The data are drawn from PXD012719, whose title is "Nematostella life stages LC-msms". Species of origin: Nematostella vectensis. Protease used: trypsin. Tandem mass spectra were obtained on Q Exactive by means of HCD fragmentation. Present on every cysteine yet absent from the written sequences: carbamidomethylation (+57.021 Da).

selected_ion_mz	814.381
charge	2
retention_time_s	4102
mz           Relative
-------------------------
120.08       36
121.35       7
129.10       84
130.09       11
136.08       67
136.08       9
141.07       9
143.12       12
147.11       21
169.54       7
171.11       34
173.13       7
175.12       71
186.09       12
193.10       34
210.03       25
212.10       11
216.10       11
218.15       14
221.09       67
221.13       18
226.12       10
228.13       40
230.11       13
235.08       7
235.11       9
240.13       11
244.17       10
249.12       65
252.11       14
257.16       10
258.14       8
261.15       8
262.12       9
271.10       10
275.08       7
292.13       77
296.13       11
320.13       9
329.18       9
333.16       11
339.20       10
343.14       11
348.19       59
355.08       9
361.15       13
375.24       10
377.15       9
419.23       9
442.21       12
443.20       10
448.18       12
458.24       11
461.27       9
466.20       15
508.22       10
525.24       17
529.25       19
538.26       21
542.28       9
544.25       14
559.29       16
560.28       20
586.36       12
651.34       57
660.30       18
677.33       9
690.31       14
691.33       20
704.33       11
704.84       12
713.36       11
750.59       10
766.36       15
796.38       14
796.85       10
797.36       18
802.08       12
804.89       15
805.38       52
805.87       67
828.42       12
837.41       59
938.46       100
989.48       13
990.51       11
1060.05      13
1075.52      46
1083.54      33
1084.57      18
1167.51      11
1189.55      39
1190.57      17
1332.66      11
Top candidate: GYAFNHTADFETVR - 99%
Chemical formula: C73H102N20O23
Bond coverage: 10 of 13
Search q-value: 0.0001
Protein match: Uncharacterized protein (NEMVEDRAFT_v1g186733, A7S7W1)
Measured neutral mass: 1626.747 Da
Residues the ladder does not order: G1-Y2, F10-E11, T12-V13
Explained peaks:
120.08  immonium F
136.08  immonium Y
175.12  y1
193.10  a2
221.09  b2
235.11  int(YA)
252.11  int(NH)
257.16  y2-NH3
262.12  int(FN)
292.13  b3
333.16  int(AFN)
375.24  y3
529.25  y9-H2O++
538.26  y9++
651.34  y5
660.30  y11-NH3++
690.31  b6
704.33  y12++
766.36  y6
805.38  prec-H2O++
805.87  prec-NH3++
837.41  y7
938.46  y8
1075.52  y9
1189.55  y10